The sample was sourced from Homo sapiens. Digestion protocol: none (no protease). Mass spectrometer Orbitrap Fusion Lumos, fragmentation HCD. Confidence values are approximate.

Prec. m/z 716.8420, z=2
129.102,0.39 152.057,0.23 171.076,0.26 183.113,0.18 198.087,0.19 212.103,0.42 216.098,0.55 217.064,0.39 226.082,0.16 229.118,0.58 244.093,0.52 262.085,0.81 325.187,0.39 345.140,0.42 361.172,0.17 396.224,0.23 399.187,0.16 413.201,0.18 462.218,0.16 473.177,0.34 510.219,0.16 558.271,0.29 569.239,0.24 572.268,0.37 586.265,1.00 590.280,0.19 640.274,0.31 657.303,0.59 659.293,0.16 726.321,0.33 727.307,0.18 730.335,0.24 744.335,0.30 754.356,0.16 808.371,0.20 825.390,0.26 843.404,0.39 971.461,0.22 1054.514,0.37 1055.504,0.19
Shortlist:
#1 M(+15.99)NPNIASVQTNEV | 0.99
PTMs: oxidation on M1
Formula: C58H97N17O23S
Matched intensity: 75%
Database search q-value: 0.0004
From protein: Carbamoyl-phosphate synthase [ammonia], mitochondrial (CPS1, P31327)
Location: 462-474
Order taken from the database: M1-N2, P3-N4, N11-V13
Fragment matches: 586.265 -> b5; 262.085 -> b2; 657.303 -> b6; 229.118 -> y2-H2O; 216.098 -> internal-TN; 244.093 -> internal-NE; 212.103 -> internal-NP; 345.140 -> internal-TNE; 843.404 -> b8; 325.187 -> internal-PNI; 572.268 -> y5-H2O; 473.177 -> b4; 726.321 -> b7-H2O; 640.274 -> b6-NH3; 744.335 -> b7; 558.271 -> a5; 825.390 -> b8-H2O; 569.239 -> b5-NH3; 396.224 -> internal-PNIA; 971.461 -> b9; 590.280 -> y5; 198.087 -> b2-CH4SO; 727.307 -> b7-NH3; 361.172 -> y3; 226.082 -> internal-NE-H2O; 462.218 -> y4